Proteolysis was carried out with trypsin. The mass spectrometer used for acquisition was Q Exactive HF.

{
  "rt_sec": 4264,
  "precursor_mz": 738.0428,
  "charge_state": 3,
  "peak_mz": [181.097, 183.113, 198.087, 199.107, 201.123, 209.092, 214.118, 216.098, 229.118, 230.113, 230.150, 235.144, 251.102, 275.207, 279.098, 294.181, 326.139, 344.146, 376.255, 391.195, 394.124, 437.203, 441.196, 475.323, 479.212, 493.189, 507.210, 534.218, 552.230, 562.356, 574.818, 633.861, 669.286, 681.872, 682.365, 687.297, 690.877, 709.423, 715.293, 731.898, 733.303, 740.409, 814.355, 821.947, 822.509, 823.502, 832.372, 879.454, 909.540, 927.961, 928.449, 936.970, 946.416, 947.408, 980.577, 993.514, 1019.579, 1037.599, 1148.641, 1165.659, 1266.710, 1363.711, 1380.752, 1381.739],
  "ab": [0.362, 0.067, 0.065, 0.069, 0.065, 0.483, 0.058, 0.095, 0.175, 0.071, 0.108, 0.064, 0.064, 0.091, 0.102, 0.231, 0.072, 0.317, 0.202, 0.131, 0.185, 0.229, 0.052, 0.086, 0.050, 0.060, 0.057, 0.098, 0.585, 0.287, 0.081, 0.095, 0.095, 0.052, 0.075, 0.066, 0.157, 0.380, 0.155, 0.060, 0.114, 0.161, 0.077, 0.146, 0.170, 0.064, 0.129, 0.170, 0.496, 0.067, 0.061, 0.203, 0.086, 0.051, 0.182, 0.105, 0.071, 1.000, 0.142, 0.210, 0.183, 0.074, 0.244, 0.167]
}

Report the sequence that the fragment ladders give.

Neutral mass 2211.107 Da (precursor m/z 738.0428, 3+).

Here is the y series, read from the C-terminus and starting from water plus a proton (19.018):
y2 275.207: +256.189 = a gap consistent with K + K
y3 376.255: +101.048 = T
y4 475.323: +99.068 = V
y5 562.356: +87.033 = S
y6 709.423: +147.067 = F
y7 822.509: +113.086 = L/I
y8 909.540: +87.031 = S
y9 980.577: +71.037 = A
y10 1037.599: +57.022 = G
y11 1165.659: +128.060 = Q
y12 1266.710: +101.051 = T
y13 1380.752: +114.042 = N
Delta mass, final y ion to intact peptide (MH+): 831.36 = residues left unassigned

b series from the N-terminal end, starting value H+ (1.007):
b? 733.303: +732.296 = residues left unassigned
b? 832.372: +99.069 = V
b? 946.416: +114.044 = N

These singly charged ions give only part of the sequence: (732.296 Da)VNTQGASLFSVT(256.189 Da). L stands for leucine or isoleucine, which have the same mass.

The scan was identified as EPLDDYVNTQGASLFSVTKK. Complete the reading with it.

732.296: EPLDDY, 732.297 by calculation
256.189: KK, 256.190 by calculation
Whole peptide: calculated 2211.106 Da, measured 2211.107.

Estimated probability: 99%
Identified fragments: 275.207 is y2, 376.255 is y3, 475.323 is y4, 562.356 is y5, 709.423 is y6, 822.509 is y7, 909.540 is y8, 980.577 is y9, 1037.599 is y10, 1165.659 is y11, 1266.710 is y12, 633.861 is y12++, 1380.752 is y13, 690.877 is y13++, 740.409 is y14++, 821.947 is y15++, 879.454 is y16++, 936.970 is y17++, 993.514 is y18++, 733.303 is b6, 832.372 is b7, 946.416 is b8, 1019.579 is y10-H2O, 1148.641 is y11-NH3, 574.818 is y11-NH3++, 1363.711 is y13-NH3, 681.872 is y13-H2O++, 682.365 is y13-NH3++, 731.898 is y14-NH3++, 927.961 is y17-H2O++, 928.449 is y17-NH3++, 209.092 is b2-H2O, 437.203 is b4-H2O, 552.230 is b5-H2O, 715.293 is b6-H2O, 814.355 is b7-H2O, 199.107 is a2, 183.113 is SL-H2O internal, 198.087 is NT-H2O internal, 201.123 is SL internal, 214.118 is VN internal, 216.098 is NT internal, 229.118 is LD internal, 230.113 is TQ internal, 230.150 is TK internal, 251.102 is DY-CO internal, 279.098 is DY internal, 344.146 is LDD internal, 394.124 is DDY internal, 441.196 is PLDD internal, 493.189 is DDYV internal, 507.210 is LDDY internal